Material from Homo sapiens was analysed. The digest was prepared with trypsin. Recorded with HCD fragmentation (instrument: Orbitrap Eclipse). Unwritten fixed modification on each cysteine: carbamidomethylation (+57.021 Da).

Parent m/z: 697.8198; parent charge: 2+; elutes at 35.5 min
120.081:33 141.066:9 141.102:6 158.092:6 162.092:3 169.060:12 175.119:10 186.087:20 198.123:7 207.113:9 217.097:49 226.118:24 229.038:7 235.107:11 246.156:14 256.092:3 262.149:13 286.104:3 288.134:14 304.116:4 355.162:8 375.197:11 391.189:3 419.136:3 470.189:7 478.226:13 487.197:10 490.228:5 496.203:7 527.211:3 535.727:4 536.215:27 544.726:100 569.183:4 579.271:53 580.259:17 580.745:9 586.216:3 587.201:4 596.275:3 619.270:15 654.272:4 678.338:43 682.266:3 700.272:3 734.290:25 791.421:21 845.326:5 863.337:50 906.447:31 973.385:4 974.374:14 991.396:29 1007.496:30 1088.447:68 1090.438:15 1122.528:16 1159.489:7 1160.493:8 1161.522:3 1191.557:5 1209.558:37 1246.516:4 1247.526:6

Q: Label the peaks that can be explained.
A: 158.092: a2+; 169.060: b2-NH3+; 175.119: y1+; 186.087: b2+; 256.092: b3-NH3+; 262.149: y2+; 391.189: y3+; 419.136: int(SDTD); 478.226: y4+; 579.271: y5+; 586.216: b6-H2O+; 587.201: b6-NH3+; 596.275: y11-H2O++; 678.338: y6+; 700.272: b7-NH3+; 791.421: y7+; 906.447: y8+; 1007.496: y9+; 1122.528: y10+; 1191.557: y11-H2O+; 1209.558: y11+

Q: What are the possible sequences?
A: ANSDTDLVTSESR, 99%
Likely co-fragmented peptide: FSAPQEDEDEAR (2+, m/z 697.29): 235.107: b2+; 246.156: y2+; 375.197: y3+; 619.270: y5+; 734.290: y6+; 863.337: y7+; 991.396: y8+; 1088.447: y9+; 1159.489: y10+; 1246.516: y11+